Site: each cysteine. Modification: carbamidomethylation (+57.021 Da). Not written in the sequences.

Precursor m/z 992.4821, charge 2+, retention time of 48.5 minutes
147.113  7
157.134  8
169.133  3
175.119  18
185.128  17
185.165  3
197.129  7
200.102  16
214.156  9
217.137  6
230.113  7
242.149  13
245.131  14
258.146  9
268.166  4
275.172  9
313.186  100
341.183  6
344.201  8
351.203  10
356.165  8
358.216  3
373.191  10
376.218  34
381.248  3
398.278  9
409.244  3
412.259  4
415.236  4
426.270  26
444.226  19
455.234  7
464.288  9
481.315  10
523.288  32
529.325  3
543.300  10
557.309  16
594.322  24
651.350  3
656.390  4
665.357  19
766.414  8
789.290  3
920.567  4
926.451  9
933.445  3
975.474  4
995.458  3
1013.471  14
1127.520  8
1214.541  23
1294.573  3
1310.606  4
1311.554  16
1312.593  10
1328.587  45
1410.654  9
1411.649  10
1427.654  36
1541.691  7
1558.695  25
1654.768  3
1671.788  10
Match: IAQLMVNSNSCTAAFTQK
Assignment confidence: near certain
Modifications: only the fixed ones
Calculated monoisotopic mass: 1982.9554 Da
Precursor mass error: -2.9 ppm
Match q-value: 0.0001
Neutral mass: 1982.950 Da
Fragment annotation:
147.113,y(1)
275.172,y(2)
376.218,y(3)
523.288,y(4)
594.322,y(5)
665.357,y(6)
766.414,y(7)
926.451,y(8)
1013.471,y(9)
1127.520,y(10)
1214.541,y(11)
1328.587,y(12)
1427.654,y(13)
1558.695,y(14)
1671.788,y(15)
185.128,b(2)
313.186,b(3)
426.270,b(4)
557.309,b(5)
656.390,b(6)
258.146,y(2)-17
995.458,y(9)-18
1311.554,y(12)-17
1541.691,y(14)-17
1654.768,y(15)-17
409.244,b(4)-17
157.134,a(2)
398.278,a(4)
200.102,internal AQ
214.156,internal QL-28
217.137,internal LM-28
230.113,internal TQ
242.149,internal QL
245.131,internal LM
344.201,internal LMV
373.191,internal QLM
444.226,internal AQLM

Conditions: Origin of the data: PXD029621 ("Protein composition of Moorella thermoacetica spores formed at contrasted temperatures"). Organism(s): Moorella thermoacetica ATCC 39073. The sample: strain: ATCC 39073; material: spores; treatment: sporulation at 55 °C; medium: meat liver agar; extract: total spore protein extract. Peptides were produced with trypsin as the protease. Fragmentation was carried out by HCD, with Exactive Plus as the instrument.